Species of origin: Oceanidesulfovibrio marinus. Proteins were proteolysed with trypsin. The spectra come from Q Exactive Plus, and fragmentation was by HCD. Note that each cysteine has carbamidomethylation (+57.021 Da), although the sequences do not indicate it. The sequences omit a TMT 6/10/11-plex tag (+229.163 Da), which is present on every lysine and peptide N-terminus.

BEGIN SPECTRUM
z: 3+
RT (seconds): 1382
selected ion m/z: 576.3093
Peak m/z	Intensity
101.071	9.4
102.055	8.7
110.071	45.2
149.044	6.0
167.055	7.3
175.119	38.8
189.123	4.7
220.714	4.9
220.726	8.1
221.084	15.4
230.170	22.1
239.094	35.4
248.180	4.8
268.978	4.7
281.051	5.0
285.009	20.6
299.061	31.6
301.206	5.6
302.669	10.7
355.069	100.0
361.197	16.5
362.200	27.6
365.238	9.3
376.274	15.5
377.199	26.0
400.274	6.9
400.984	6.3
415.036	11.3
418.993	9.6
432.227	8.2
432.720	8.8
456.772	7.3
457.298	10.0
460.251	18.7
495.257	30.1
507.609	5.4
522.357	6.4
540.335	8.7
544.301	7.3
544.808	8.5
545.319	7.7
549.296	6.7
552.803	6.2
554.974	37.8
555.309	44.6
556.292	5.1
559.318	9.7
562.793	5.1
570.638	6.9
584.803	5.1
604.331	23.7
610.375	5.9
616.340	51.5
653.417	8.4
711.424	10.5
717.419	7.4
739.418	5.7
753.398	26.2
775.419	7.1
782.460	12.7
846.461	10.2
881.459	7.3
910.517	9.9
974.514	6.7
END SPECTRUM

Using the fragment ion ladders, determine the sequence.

Neutral mass 1725.906 Da (precursor m/z 576.3093, 3+).

y ladder as read from the C-terminus, with water plus a proton (19.018) as the base:
y1 175.119: +156.101 = R
y 460.251: +285.132 = tentatively E + R, or V + W, order unknown
y 559.318: +99.067 = V
y 616.340: +57.022 = G
y 753.398: +137.058 = H
y 881.459: +128.061 = Q
Subtracting the last y ion from MH+: 845.45 = an unassigned stretch

b series | from N-terminus | start H+ (1.007):
b1 301.206: +300.199 = A with the terminal +229.16
b2 400.274: +99.068 = V
b3 457.298: +57.024 = G
b4 604.331: +147.033 = M(+15.99)
b5 717.419: +113.088 = L/I
b6 846.461: +129.042 = E
b7 974.514: +128.053 = Q

The steps fix AVGM[+15.9949]LEQHGV[285.132]R, where a mass stands for residues that they leave open. L is written for L/I.

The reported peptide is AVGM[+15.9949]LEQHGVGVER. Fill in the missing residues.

285.132: GVE, 285.132 by calculation
Calculated mass 1725.903 Da; observed 1725.906 Da.

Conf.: 99%
Identified fragments:
101.07,Q immonium
102.06,E immonium
110.07,H immonium
175.12,y(1)
230.17,cleaved tag
301.21,b(1)
377.20,y(7)^2
400.27,b(2)
432.23,y(8)-18^2
432.72,y(8)-17^2
457.30,b(3)
460.25,y(4)
540.34,b(4)-64
554.97,precursor-64^3
555.31,precursor-64^3 13C
556.29,b(8)^2
559.32,y(5)
570.64,precursor-17^3
584.80,b(9)^2
604.33,b(4)
616.34,y(6)
653.42,b(5)-64
717.42,b(5)
753.40,y(7)
782.46,b(6)-64
846.46,b(6)
881.46,y(8)
910.52,b(7)-64
974.51,b(7)